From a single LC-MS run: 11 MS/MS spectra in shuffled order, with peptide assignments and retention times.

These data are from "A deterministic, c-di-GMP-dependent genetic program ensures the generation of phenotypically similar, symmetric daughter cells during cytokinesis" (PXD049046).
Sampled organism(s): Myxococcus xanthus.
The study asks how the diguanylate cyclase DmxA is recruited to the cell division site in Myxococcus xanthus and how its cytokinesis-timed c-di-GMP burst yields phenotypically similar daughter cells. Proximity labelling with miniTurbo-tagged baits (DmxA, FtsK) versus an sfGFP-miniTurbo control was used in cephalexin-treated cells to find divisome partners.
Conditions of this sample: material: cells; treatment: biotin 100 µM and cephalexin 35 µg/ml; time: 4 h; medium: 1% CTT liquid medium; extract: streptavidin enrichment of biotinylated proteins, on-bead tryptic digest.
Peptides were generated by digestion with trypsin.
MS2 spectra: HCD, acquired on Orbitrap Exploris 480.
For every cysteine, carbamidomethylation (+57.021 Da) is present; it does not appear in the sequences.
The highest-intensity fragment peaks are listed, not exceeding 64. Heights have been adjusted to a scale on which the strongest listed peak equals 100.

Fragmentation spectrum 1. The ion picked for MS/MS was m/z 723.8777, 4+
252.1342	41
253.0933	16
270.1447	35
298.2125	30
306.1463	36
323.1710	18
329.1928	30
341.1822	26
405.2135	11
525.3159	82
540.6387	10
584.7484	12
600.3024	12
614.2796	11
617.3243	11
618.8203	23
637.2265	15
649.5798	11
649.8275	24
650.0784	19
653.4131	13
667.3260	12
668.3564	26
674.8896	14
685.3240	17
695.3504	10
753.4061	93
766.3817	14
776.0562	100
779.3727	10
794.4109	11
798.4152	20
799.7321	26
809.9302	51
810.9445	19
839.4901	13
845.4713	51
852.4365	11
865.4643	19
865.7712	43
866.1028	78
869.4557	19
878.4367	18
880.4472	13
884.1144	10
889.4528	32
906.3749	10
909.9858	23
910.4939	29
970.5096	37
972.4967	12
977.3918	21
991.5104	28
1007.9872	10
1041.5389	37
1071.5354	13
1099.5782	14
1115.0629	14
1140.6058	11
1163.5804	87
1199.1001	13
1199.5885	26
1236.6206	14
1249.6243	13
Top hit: IIAPTAPSCYEALGLVHEMWKPVPGR (99%)
Annotated peaks: 252.1342 [internal APT-H2O] | 270.1447 [internal APT] | 298.2125 [b3] | 329.1928 [y3] | 341.1822 [internal APTA] | 525.3159 [y5] | 618.8203 [y10(2+)] | 637.2265 [internal PSCYE] | 649.5798 [y23(4+)] | 649.8275 [y23(4+) iso1] | 650.0784 [y23(4+) iso2] | 653.4131 [y6] | 668.3564 [y11(2+)] | 753.4061 [y13(2+)] | 776.0562 [y20(3+)] | 799.7321 [y21(3+)] | 839.4901 [y7] | 845.4713 [y15(2+)] | 865.7712 [y23(3+)] | 866.1028 [y23(3+) iso1] | 889.4528 [y24(3+)] | 909.9858 [y16(2+)] | 910.4939 [y16(2+) iso1] | 991.5104 [y17(2+)] | 1071.5354 [y18(2+)] | 1099.5782 [y9] | 1115.0629 [y19(2+)] | 1163.5804 [y20(2+)] | 1199.1001 [y21(2+)] | 1236.6206 [y10] | 1249.6243 [y22(2+)]
Recorded at 34.7 min

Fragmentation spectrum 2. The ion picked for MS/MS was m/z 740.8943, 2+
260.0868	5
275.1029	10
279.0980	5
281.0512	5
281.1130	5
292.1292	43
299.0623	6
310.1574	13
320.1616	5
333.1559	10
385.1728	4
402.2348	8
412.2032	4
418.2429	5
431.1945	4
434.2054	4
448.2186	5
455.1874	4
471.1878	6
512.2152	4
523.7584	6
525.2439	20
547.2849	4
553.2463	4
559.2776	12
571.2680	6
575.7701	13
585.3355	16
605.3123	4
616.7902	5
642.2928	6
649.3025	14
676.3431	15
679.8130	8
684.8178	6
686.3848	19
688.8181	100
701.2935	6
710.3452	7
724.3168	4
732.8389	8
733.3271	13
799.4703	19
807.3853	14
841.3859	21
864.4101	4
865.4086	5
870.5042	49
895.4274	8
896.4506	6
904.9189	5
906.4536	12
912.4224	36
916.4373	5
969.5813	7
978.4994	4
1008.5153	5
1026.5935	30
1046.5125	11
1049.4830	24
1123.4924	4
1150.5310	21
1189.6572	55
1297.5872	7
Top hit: YQYGVALTPEALR (99%)
Annotated peaks: 275.1029 [b2-NH3] | 292.1292 [b2] | 320.1616 [internal YGV] | 448.2186 [internal QYGV] | 455.1874 [b3] | 512.2152 [b4] | 585.3355 [y5] | 686.3848 [y6] | 799.4703 [y7] | 870.5042 [y8] | 896.4506 [b8] | 969.5813 [y9] | 1026.5935 [y10] | 1189.6572 [y11]
Further peaks fit a co-eluting peptide: NAFTHAMYEAATR, 2+, precursor 741.84. Ions: 333.1559 [b3] | 418.2429 [y4] | 434.2054 [b4] | 547.2849 [y5] | 710.3452 [y6] | 841.3859 [y7] | 912.4224 [y8] | 1049.4830 [y9] | 1150.5310 [y10]
Recorded at 25.2 min

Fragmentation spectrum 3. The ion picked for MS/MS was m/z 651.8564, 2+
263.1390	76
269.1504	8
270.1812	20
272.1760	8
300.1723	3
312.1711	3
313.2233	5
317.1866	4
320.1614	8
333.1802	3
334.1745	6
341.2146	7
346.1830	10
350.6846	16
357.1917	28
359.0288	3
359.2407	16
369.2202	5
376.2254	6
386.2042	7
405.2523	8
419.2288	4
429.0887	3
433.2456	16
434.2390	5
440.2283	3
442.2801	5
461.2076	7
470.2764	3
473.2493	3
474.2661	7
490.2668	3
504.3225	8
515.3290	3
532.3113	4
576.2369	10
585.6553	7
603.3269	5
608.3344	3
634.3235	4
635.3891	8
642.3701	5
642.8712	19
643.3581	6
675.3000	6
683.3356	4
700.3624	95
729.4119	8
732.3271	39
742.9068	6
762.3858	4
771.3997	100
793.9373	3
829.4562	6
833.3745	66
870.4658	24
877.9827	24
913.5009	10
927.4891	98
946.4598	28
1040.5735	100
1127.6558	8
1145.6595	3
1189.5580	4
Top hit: YVLGVAPEDLAR (99%)
Annotated peaks: 263.1390 [b2] | 270.1812 [internal VLG] | 350.6846 [y6(2+)] | 359.2407 [y3] | 376.2254 [b3] | 386.2042 [y7(2+)] | 405.2523 [a4] | 433.2456 [b4] | 474.2661 [y4] | 532.3113 [b5] | 683.3356 [y6-NH3] | 700.3624 [y6] | 771.3997 [y7] | 870.4658 [y8] | 927.4891 [y9] | 1040.5735 [y10]
Further peaks fit a co-eluting peptide: LGWLTGVDDNGR, 2+, precursor 651.83. Ions: 346.1830 [y3] | 357.1917 [b3] | 461.2076 [y4] | 470.2764 [b4] | 576.2369 [y5] | 732.3271 [y7] | 833.3745 [y8] | 946.4598 [y9] | 1189.5580 [y11]
Recorded at 24.6 min

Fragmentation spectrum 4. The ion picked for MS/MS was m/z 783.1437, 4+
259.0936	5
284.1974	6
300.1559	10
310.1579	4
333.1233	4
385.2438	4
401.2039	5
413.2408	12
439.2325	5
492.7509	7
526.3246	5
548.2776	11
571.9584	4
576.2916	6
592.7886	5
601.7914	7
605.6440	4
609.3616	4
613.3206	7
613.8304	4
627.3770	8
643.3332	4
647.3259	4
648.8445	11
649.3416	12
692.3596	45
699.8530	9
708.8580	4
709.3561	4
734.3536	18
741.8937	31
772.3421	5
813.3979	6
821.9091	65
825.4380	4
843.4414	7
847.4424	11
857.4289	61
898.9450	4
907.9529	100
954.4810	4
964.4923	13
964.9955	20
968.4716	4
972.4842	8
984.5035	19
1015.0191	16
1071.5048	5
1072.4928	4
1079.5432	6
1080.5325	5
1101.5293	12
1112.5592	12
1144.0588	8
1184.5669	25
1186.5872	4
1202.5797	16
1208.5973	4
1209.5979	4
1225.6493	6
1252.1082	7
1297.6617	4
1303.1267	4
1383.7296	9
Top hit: LLGELTSEEETITACVSALQHLSAHYTR (99%)
Annotated peaks: 259.0936 [internal EE] | 284.1974 [b3] | 300.1559 [internal LGE] | 333.1233 [internal TAC] | 385.2438 [a4] | 401.2039 [internal GELT] | 413.2408 [b4] | 439.2325 [y3] | 492.7509 [y8(2+)] | 526.3246 [b5] | 548.2776 [y14(3+)] | 571.9584 [y15(3+)] | 576.2916 [y4] | 605.6440 [y16(3+)] | 609.3616 [b6-H2O] | 613.3206 [y10(2+)] | 627.3770 [b6] | 643.3332 [y17(3+)] | 647.3259 [y5] | 648.8445 [y11(2+)] | 649.3416 [y11(2+) iso1] | 692.3596 [y12(2+)] | 734.3536 [y6] | 741.8937 [y13(2+)] | 813.3979 [y14-NH3(2+)] | 821.9091 [y14(2+)] | 825.4380 [b8-H2O] | 843.4414 [b8] | 847.4424 [y7] | 857.4289 [y15(2+)] | 898.9450 [y16-H2O(2+)] | 907.9529 [y16(2+)] | 954.4810 [b9-H2O] | 964.4923 [y17(2+)] | 964.9955 [y17(2+) iso1] | 968.4716 [y26(3+)] | 972.4842 [b9] | 984.5035 [y8] | 1015.0191 [y18(2+)] | 1079.5432 [y19(2+)] | 1101.5293 [b10] | 1112.5592 [y9] | 1144.0588 [y20(2+)] | 1184.5669 [b11-H2O] | 1202.5797 [b11] | 1208.5973 [y21(2+)] | 1225.6493 [y10] | 1252.1082 [y22(2+)] | 1297.6617 [b12-H2O] | 1383.7296 [y12]
Recorded at 40.8 min

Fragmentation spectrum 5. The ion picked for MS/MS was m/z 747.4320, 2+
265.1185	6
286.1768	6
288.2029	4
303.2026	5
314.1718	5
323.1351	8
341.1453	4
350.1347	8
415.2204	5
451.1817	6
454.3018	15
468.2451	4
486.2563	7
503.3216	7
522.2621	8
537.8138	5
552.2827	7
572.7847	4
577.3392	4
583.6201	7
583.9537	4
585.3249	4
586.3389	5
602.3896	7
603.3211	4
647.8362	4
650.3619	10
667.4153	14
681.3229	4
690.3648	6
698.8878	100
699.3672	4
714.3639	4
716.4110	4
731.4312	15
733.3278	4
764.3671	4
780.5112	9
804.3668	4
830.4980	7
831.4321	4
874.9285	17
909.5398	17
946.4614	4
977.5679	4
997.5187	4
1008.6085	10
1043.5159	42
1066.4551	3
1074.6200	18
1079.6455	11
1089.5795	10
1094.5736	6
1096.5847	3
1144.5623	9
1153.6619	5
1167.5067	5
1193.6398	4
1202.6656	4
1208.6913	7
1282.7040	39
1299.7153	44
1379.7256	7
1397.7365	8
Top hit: TALEAVEIGGVPIPK (99%)
Annotated peaks: 286.1768 [b3] | 415.2204 [b4] | 454.3018 [y4] | 468.2451 [b5-H2O] | 486.2563 [b5] | 585.3249 [b6] | 667.4153 [y7] | 714.3639 [b7] | 909.5398 [y9] | 1008.6085 [y10] | 1079.6455 [y11] | 1208.6913 [y12]
Further peaks fit a co-eluting peptide: DAYTPDDIWELR, 2+, precursor 747.35. Ions: 288.2029 [y2] | 350.1347 [b3] | 451.1817 [b4] | 603.3211 [y4] | 716.4110 [y5] | 831.4321 [y6] | 946.4614 [y7] | 1043.5159 [y8] | 1144.5623 [y9]
Recorded at 28.9 min

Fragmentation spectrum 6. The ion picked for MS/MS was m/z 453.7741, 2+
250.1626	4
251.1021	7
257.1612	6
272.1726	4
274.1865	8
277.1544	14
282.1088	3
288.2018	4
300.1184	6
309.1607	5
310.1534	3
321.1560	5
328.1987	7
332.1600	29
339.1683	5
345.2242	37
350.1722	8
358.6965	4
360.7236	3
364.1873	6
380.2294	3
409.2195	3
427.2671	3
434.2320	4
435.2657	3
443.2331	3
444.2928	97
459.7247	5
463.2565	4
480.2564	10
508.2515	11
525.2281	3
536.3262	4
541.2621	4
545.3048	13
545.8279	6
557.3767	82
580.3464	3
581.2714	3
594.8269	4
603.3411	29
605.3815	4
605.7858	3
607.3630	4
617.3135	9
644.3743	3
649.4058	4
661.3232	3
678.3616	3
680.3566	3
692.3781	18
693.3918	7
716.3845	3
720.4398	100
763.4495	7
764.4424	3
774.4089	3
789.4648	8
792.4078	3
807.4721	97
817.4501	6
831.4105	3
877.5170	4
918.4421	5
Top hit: VSYLVAVR (99%)
Annotated peaks: 251.1021 [internal SY] | 257.1612 [y2-NH3] | 274.1865 [y2] | 277.1544 [internal YL] | 328.1987 [y3-NH3] | 332.1600 [b3-H2O] | 345.2242 [y3] | 350.1722 [b3] | 360.7236 [y6(2+)] | 364.1873 [internal SYL] | 427.2671 [y4-NH3] | 444.2928 [y4] | 463.2565 [b4] | 557.3767 [y5] | 720.4398 [y6] | 789.4648 [y7-H2O] | 807.4721 [y7]
Further peaks fit a co-eluting peptide: KLPGPSLTPSDVHAYAR, 4+, precursor 453.00. Ions: 409.2195 [y3] | 480.2564 [y4] | 580.3464 [b6] | 617.3135 [y5] | 716.3845 [y6] | 831.4105 [y7] | 918.4421 [y8]
Recorded at 19.5 min

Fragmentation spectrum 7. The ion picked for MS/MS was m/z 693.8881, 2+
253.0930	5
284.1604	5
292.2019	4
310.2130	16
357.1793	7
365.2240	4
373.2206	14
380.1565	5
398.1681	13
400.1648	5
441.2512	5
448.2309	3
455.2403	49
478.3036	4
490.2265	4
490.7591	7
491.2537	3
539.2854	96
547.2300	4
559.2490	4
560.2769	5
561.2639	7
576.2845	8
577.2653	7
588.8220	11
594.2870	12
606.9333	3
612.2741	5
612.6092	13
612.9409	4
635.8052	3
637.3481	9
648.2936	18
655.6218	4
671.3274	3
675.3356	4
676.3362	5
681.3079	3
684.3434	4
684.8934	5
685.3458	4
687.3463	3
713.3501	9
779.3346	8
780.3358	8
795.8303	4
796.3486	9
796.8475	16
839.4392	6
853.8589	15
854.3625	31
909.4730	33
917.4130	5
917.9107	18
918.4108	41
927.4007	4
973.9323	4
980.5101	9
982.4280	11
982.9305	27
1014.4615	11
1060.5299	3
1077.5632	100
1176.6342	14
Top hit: LPVPAPVHQAAMR (99%)
Annotated peaks: 292.2019 [b3-H2O] | 310.2130 [b3] | 357.1793 [y6(2+)] | 448.2309 [y4] | 455.2403 [y8(2+)] | 478.3036 [b5] | 490.7591 [y9(2+)] | 539.2854 [y10(2+)] | 588.8220 [y11(2+)] | 637.3481 [y12(2+)] | 713.3501 [y6] | 909.4730 [y8] | 980.5101 [y9] | 1060.5299 [y10-NH3] | 1077.5632 [y10] | 1176.6342 [y11]
Further peaks fit a co-eluting peptide: IEKDTERDYFMSAEDAR, 3+, precursor 692.65. Ions: 490.2265 [y4] | 561.2639 [y5] | 648.2936 [y6] | 779.3346 [y7]
Recorded at 17.9 min

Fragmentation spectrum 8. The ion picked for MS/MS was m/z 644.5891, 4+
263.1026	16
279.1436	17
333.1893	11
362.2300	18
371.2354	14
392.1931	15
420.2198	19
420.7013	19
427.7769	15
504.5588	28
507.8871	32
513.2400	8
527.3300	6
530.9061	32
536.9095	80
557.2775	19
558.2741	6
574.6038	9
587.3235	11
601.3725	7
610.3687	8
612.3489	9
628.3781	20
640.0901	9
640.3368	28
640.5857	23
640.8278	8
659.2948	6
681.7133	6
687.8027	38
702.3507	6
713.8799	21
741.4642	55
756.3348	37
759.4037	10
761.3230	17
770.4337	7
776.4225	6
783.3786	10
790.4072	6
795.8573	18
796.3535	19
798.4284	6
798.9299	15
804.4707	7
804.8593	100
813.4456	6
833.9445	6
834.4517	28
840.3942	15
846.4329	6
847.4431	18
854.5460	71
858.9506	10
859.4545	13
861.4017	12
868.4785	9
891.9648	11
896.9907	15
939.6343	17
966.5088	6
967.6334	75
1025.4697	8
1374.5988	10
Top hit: RLSGLTLLLPHGYEGQGPEHSSAR (99%)
Annotated peaks: 279.1436 [y5(2+)] | 333.1893 [y3] | 362.2300 [b7-H2O(2+)] | 371.2354 [b7(2+)] | 392.1931 [y7(2+)] | 420.2198 [y4] | 420.7013 [y8(2+)] | 427.7769 [b8(2+)] | 504.5588 [y14(3+)] | 513.2400 [y10(2+)] | 527.3300 [b5] | 536.9095 [y15(3+)] | 557.2775 [y5] | 574.6038 [y16(3+)] | 601.3725 [b11(2+)] | 610.3687 [b6-H2O] | 628.3781 [b6] | 640.0901 [prec-H2O(4+)] | 640.3368 [prec-NH3(4+)] | 640.5857 [prec-NH3(4+) iso1] | 659.2948 [y12(2+)] | 687.8027 [y13(2+)] | 741.4642 [b7] | 756.3348 [y14(2+)] | 783.3786 [y7] | 795.8573 [y15-H2O(2+)] | 796.3535 [y15-NH3(2+)] | 804.8593 [y15(2+)] | 840.3942 [y8] | 854.5460 [b8] | 861.4017 [y16(2+)] | 868.4785 [b16(2+)] | 896.9907 [b17(2+)] | 939.6343 [a9] | 967.6334 [b9] | 1025.4697 [y10] | 1374.5988 [y13]
Recorded at 29.0 min

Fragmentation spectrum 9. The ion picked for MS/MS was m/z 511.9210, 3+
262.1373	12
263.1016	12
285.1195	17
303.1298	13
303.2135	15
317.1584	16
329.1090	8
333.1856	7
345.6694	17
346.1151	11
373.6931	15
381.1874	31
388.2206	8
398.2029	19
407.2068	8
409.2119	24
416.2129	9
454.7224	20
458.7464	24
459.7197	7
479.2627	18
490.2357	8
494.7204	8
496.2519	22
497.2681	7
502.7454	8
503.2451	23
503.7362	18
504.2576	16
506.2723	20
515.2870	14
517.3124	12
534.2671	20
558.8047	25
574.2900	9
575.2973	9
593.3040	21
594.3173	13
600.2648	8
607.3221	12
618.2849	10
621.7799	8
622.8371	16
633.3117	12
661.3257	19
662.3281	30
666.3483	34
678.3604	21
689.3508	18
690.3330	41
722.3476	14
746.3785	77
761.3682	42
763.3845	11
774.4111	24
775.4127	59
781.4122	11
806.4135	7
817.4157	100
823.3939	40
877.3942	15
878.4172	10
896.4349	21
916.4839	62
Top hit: SDSGASIVAGGDVDRK (99%)
Annotated peaks: 303.1298 [internal SGAS] | 303.2135 [y2] | 329.1090 [b4-H2O] | 373.6931 [y7(2+)] | 409.2119 [y8(2+)] | 458.7464 [y9(2+)] | 515.2870 [y10(2+)] | 517.3124 [y4] | 558.8047 [y11(2+)] | 594.3173 [y12(2+)] | 600.2648 [b7-H2O] | 622.8371 [y13(2+)] | 666.3483 [y14(2+)] | 689.3508 [y6] | 746.3785 [y7] | 817.4157 [y8] | 916.4839 [y9]
Further peaks fit a co-eluting peptide: NFAGHYSAR, 2+, precursor 511.74. Ions: 333.1856 [y3] | 496.2519 [y4] | 633.3117 [y5] | 690.3330 [y6] | 761.3682 [y7]
Recorded at 11.7 min

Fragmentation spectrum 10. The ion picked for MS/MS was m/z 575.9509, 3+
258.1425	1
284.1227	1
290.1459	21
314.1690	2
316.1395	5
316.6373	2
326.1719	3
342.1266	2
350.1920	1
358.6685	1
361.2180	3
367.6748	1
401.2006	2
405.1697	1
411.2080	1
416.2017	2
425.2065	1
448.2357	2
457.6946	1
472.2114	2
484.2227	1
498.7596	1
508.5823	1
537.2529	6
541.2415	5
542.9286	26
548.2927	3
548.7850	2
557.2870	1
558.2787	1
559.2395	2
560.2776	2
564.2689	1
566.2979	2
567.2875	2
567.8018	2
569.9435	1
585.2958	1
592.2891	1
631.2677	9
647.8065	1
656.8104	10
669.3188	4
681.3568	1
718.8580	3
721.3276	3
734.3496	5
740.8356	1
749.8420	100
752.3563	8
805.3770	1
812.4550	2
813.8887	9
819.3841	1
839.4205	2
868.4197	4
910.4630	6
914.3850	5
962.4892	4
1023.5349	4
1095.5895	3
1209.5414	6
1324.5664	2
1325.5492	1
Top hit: VKGEERIPGEPEDDR (99%)
Annotated peaks: 284.1227 [internal PGE] | 290.1459 [y2] | 316.1395 [y5(2+)] | 342.1266 [internal PED] | 350.1920 [b6(2+)] | 405.1697 [y3] | 457.6946 [y8(2+)] | 472.2114 [internal GEER] | 542.9286 [y14(3+)] | 548.2927 [b10(2+)] | 569.9435 [prec-H2O(3+)] | 592.2891 [y10(2+)] | 631.2677 [y5] | 647.8065 [y11-H2O(2+)] | 656.8104 [y11(2+)] | 718.8580 [b13(2+)] | 721.3276 [y12(2+)] | 740.8356 [y13-H2O(2+)] | 749.8420 [y13(2+)] | 805.3770 [y14-NH3(2+)] | 812.4550 [b7] | 813.8887 [y14(2+)] | 914.3850 [y8] | 1095.5895 [b10]
Recorded at 11.5 min

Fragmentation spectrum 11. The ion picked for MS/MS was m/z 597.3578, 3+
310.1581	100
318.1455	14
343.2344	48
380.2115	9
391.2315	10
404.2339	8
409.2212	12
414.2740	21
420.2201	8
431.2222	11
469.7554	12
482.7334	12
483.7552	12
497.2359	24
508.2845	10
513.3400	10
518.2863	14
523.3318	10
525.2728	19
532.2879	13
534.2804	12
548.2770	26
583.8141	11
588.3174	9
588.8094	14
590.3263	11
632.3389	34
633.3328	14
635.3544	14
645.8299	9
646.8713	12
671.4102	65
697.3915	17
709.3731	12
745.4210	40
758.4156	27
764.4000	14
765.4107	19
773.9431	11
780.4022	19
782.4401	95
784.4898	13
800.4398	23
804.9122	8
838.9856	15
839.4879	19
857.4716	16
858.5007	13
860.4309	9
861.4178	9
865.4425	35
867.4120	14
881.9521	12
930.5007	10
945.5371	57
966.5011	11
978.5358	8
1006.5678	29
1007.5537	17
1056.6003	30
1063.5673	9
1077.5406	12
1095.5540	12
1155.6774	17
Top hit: ILAVTHVSNALGTVAPVK (99%)
Annotated peaks: 343.2344 [y3] | 409.2212 [internal AVTH] | 414.2740 [y4] | 513.3400 [y5] | 646.8713 [y13(2+)] | 671.4102 [y7] | 697.3915 [y14(2+)] | 773.9431 [y16-NH3(2+)] | 782.4401 [y16(2+)] | 784.4898 [y8] | 838.9856 [y17(2+)] | 839.4879 [y17(2+) iso1] | 1006.5678 [b10] | 1056.6003 [y11] | 1155.6774 [y12]
Further peaks fit a co-eluting peptide: FTSLLNTELR, 2+, precursor 597.33. Ions: 632.3389 [y5] | 745.4210 [y6] | 858.5007 [y7] | 945.5371 [y8]
Recorded at 25.0 min